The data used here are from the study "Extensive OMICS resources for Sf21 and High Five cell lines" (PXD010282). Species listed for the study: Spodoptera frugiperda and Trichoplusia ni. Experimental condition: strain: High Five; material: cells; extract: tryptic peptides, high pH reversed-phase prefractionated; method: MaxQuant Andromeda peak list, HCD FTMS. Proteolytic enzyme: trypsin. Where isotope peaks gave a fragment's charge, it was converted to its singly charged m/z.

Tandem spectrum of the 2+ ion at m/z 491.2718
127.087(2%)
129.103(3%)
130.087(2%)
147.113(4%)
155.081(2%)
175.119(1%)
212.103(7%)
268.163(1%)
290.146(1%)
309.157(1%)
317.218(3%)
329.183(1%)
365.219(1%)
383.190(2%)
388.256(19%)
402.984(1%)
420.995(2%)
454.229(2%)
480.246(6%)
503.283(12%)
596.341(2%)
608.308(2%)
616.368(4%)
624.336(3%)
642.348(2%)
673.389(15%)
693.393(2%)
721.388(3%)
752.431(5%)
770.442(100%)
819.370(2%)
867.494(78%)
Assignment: GGPPGLN(deam)AGIK
Estimated confidence: 50%
Alternatives: GGPPGLN(deam)AGLK (prob. 50%)
Measured neutral mass: 980.529 Da
Ion assignments for the leading candidate:
m/z 127.09: GP-CO internal
m/z 129.10: y1-H2O
m/z 130.09: y1-NH3
m/z 147.11: y1
m/z 155.08: GP internal
m/z 212.10: b3
m/z 309.16: b4
m/z 317.22: y3
m/z 365.22: PPGL internal
m/z 388.26: y4
m/z 454.23: PGLN(deam)A internal
m/z 480.25: PPGLN(deam) internal
m/z 503.28: y5
m/z 616.37: y6
m/z 673.39: y7
m/z 770.44: y8
m/z 867.49: y9